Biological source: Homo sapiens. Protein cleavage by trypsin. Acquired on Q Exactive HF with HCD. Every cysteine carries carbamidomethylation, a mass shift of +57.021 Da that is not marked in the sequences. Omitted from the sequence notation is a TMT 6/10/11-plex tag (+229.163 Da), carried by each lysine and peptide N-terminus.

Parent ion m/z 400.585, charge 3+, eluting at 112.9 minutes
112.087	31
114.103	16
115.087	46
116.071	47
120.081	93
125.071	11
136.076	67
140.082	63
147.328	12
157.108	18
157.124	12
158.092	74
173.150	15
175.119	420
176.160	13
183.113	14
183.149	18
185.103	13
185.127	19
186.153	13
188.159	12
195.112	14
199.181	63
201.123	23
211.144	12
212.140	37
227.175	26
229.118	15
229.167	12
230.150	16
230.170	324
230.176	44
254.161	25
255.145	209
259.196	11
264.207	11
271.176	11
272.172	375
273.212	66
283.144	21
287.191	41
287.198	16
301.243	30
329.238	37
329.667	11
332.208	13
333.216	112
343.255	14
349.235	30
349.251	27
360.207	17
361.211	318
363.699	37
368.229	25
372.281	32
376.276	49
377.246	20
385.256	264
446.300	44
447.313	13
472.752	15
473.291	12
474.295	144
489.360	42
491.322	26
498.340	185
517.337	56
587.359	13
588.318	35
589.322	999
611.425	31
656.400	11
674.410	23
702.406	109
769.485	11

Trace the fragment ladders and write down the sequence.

The uncharged mass of the precursor at m/z 400.585 (3+) is 1198.733 Da.

y ladder (C-terminus first), start = water + proton (19.018):
y1 175.119: +156.101 = R
y2 272.172: +97.053 = P
y3 385.256: +113.084 = L/I
y4 498.340: +113.084 = L/I
y5 611.425: +113.085 = L/I
Remainder from the last y ion to MH+: 588.32 = an open gap

b series, reading in from the N-terminus, initial value a proton (1.007):
b1 361.211: +360.204 = M with the terminal +229.16
b2 474.295: +113.084 = L/I
b3 589.322: +115.027 = D
b4 702.406: +113.084 = L/I

The match is MIDLIIPR (calculated mass 1198.731 Da). Telling L from I takes more than these masses.

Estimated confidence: confident, 99%
Fragment assignments: 112.087: R-NH3 immonium; 157.108: y1-H2O; 158.092: y1-NH3; 175.119: y1; 183.149: internal IP-CO; 199.181: internal LI-CO; 201.123: internal ID-CO; 211.144: internal IP; 227.175: internal LI; 229.118: internal ID; 230.170: whole tag; 254.161: y2-H2O; 255.145: y2-NH3; 272.172: y2; 333.216: a1; 361.211: b1; 368.229: y3-NH3; 385.256: y3; 446.300: a2; 474.295: b2; 498.340: y4; 589.322: b3; 611.425: y5; 674.410: a4; 702.406: b4